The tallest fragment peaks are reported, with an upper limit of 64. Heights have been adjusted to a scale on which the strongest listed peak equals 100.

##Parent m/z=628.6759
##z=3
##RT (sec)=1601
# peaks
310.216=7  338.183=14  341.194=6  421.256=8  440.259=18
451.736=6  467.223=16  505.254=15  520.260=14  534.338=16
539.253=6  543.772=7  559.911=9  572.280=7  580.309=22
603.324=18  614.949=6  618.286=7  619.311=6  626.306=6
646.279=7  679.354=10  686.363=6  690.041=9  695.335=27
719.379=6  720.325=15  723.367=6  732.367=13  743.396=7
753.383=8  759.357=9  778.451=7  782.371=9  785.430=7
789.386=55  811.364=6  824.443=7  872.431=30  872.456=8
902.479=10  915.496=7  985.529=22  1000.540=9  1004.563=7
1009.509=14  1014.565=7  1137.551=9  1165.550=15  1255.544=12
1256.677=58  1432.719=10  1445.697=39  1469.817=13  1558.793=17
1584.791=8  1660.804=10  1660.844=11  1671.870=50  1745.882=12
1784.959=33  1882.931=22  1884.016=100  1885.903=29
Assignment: VLLLH(cam)LEEGKDLEYR
Probability: 70%
Runners-up: (cam)-VLLLHLEEGKDLEYR (10%); VLLLHLE(cam)EGKDLEYR (5%)
Source protein: Unconventional myosin-Va (Myo5a, Q99104)
Protein's organism: Mus musculus
Fragment annotation (top candidate): 338.183 = y2; 467.223 = y3; 580.309 = y4; 695.335 = y5; 1009.509 = y8; 505.254 = y8++; 626.306 = y10++; 1445.697 = y11; 723.367 = y11++; 1558.793 = y12; 1671.870 = y13; 1784.959 = y14; 1004.563 = b8; 1884.016 = prec; 421.256 = internal LLH(cam); 534.338 = internal LLLH(cam)

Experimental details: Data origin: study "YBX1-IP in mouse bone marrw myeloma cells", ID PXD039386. The biological source of the sample is Mus musculus. Sample details: material: bone marrow myeloma cells; treatment: immunoprecipitation with anti-YBX1 antibody; extract: YBX1 immunoprecipitate, in-gel trypsin digest. Digestion protease: trypsin. The instrument in this experiment was Q Exactive HF; ions were fragmented by CID.